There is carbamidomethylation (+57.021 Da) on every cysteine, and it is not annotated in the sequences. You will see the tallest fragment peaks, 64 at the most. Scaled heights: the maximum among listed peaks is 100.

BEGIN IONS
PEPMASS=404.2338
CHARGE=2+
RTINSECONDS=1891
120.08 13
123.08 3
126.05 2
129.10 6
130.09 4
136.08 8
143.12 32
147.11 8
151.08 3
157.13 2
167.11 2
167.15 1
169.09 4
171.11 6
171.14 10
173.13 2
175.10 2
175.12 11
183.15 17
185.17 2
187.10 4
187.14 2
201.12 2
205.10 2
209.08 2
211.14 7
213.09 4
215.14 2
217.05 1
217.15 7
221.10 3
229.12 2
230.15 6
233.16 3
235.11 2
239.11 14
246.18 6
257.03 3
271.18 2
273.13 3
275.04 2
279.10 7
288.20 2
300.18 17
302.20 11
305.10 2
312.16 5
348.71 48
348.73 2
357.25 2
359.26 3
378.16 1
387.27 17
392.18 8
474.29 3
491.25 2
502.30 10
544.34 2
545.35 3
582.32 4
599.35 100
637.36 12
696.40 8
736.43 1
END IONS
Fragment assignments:
- y1 +K, 147.11
- y2 +V, 246.18
- y3 +I, 359.26
- y4 +D, 474.29
- y5 +Y, 637.36
- y6 +V, 736.43
- b2 +AV, 171.11
- y1-18, 129.10
- y1-17, 130.09
- a2, 143.12
- imm. Y, 136.08
Leading candidate: AVYDIVK 95%
Error: -0.9 ppm
Share of listed intensity explained: 18%
Source protein: Erlin-2 (ERLIN2, O94905)
Specificity: one end was not made by the enzyme
Residues whose order the peaks leave open: none

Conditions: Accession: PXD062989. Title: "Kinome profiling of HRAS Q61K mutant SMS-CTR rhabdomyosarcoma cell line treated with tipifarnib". The sample derives from Homo sapiens. Recorded for this sample: strain: SMS-CTR; material: rhabdomyosarcoma cell line; genotype: HRAS Q61K mutant; extract: multiplexed kinase inhibitor bead enrichment. Cleavage enzyme: trypsin. Mass spectrometer Q Exactive HF, fragmentation HCD.